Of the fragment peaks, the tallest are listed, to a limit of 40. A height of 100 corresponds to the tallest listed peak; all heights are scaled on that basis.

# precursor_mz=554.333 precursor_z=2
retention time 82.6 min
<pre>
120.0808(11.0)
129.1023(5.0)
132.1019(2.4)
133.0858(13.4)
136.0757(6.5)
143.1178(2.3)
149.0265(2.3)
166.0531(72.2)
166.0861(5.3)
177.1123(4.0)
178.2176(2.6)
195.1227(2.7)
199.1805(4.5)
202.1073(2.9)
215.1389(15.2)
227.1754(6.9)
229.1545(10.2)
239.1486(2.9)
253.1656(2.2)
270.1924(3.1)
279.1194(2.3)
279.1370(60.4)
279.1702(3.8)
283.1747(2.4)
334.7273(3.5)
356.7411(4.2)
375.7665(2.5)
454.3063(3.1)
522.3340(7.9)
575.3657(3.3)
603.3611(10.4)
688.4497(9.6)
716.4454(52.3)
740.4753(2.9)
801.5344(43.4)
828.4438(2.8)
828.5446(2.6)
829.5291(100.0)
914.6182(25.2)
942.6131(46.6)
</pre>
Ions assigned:
  166.0531 y1+ +M(ox)
  279.1370 y2+ +L
  270.1924 b2+ +LR
  603.3611 b5+ +YGL
  716.4454 b6+ +L
  829.5291 b7+ +I
  942.6131 b8+ +L
  215.1389 y2-CH4SO+
  253.1656 b2-NH3+
  575.3657 a5+
  688.4497 a6+
  801.5344 a7+
  914.6182 a8+
  522.3340 precursor-CH4SO++
  199.1805 internal LL-CO
  227.1754 internal LL
  136.0757 immonium Y
Rank 1: LRYGLLILM(ox) (confidence 0.99)
Formula: C52H90N12O12S
Calculated mass: 1106.6522 Da
Bond coverage: 5 of 8
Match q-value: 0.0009
Measured neutral mass: 1106.651 Da
Order not fixed by the main ion series: L1-R2, Y3-L5

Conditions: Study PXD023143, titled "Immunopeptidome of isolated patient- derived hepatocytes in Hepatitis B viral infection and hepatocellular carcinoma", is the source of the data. Sample from Homo sapiens. Experimental condition: extract: HLA-I bound peptides (immunoprecipitation). There was no protease digestion in this experiment. Instrument: Orbitrap Fusion Lumos; fragmentation: HCD.